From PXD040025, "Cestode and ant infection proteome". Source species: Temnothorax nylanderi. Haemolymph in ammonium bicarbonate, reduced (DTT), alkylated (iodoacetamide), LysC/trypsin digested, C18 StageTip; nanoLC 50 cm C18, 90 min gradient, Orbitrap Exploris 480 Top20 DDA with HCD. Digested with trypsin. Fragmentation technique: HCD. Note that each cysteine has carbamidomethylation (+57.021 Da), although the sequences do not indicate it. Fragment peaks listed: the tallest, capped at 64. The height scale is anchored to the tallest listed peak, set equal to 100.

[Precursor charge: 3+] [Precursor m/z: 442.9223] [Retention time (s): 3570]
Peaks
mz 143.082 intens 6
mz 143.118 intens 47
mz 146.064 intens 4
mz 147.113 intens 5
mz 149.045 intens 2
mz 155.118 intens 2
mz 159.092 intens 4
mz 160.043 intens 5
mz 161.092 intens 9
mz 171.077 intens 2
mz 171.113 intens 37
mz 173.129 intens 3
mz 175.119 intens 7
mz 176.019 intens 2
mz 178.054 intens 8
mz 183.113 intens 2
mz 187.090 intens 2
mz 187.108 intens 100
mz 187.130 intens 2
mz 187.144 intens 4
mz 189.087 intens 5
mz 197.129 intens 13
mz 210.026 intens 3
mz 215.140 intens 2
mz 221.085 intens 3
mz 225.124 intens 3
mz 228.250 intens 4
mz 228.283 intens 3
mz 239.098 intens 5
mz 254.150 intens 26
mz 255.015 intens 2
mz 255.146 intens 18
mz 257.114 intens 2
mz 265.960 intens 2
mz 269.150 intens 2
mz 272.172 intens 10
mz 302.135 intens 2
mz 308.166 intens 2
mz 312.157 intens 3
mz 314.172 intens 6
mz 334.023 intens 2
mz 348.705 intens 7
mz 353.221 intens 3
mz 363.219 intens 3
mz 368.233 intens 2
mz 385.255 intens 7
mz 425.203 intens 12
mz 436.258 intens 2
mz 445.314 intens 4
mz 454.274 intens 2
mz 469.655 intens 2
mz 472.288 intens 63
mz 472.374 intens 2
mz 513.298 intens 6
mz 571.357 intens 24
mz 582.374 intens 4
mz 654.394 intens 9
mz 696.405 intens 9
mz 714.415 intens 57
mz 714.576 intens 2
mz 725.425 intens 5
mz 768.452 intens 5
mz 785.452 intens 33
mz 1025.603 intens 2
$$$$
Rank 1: STLGSIWHGLKK
Posterior probability: 0.90
Mods: none
Formula: C61H99N17O16
Calculated mass: 1325.7456 Da
Explained intensity: 7%
Cleavages seen: 6 of 11
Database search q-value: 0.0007
Peaks accounted for:
ion	m/z
y1+	147.113
y4+	445.314
y5+	582.374
y6+	768.452
y9+	1025.603
y9++	513.298
b2+	189.087
b2-H2O+	171.077
a2+	161.092
imm W	159.092